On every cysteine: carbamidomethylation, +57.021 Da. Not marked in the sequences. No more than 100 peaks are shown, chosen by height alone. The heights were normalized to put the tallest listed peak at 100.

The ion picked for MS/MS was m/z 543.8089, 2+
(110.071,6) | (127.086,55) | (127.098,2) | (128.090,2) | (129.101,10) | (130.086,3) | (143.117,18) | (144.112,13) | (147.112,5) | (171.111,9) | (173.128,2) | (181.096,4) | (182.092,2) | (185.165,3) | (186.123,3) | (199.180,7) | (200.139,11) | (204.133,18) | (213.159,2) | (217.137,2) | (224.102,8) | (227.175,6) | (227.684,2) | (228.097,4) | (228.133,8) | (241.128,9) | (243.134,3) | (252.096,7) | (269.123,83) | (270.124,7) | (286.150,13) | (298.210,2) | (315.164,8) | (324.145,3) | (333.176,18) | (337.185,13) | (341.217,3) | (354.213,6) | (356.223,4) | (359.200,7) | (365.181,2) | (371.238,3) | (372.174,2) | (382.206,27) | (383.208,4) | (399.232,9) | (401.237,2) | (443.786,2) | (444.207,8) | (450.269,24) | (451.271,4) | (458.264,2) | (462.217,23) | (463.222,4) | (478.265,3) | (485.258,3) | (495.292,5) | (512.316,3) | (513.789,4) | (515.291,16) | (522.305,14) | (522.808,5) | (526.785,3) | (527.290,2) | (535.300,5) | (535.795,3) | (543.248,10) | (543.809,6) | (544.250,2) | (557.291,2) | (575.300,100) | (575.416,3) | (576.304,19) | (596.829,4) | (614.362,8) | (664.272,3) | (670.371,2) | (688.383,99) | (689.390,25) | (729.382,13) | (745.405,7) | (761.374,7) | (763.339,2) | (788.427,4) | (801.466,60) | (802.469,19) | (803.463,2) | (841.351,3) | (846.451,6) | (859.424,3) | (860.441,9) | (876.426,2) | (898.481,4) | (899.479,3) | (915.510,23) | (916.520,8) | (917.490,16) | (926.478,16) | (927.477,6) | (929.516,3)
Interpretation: K[Carbamyl]NIILEEGK [strong]
Error: -4.4 ppm | Bond coverage: 8 of 8 | Precursor neutral mass: 1085.603 Da | Stretches of unproven order: none
Annotation: 129.101 y1-H2O, 130.086 y1-NH3, 144.112 a1, 147.112 y1, 186.123 y2-H2O, 199.180 int II-CO, 200.139 int NI-CO, 204.133 y2, 227.175 int II, 228.133 int NI, 243.134 int LE, 269.123 b2-NH3, 270.124 b2-NH3 M+1, 286.150 b2, 315.164 y3-H2O, 333.176 y3, 341.217 int NII, 371.238 a3, 372.174 int LEE, 382.206 b3-NH3, 383.208 b3-NH3 M+1, 399.232 b3, 401.237 y7^2, 444.207 y4-H2O, 462.217 y4, 463.222 y4 M+1, 485.258 int ILEE, 495.292 b4-NH3, 512.316 b4, 535.300 precursor-NH3^2, 543.809 precursor^2, 557.291 y5-H2O, 575.300 y5, 576.304 y5 M+1, 670.371 y6-H2O, 688.383 y6, 689.390 y6 M+1, 801.466 y7, 802.469 y7 M+1, 898.481 y8-NH3, 899.479 y8-NH3 M+1, 915.510 y8, 916.520 y8 M+1

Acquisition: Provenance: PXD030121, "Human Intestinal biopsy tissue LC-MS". In terms of species, the sample is from Homo sapiens. Experimental condition: material: colon biopsy tissue; clinical group: severe ulcerative colitis; treatment: none (no infliximab history). Digestion enzyme: trypsin. Instrument used: Orbitrap Exploris 480. Fragmentation used: HCD.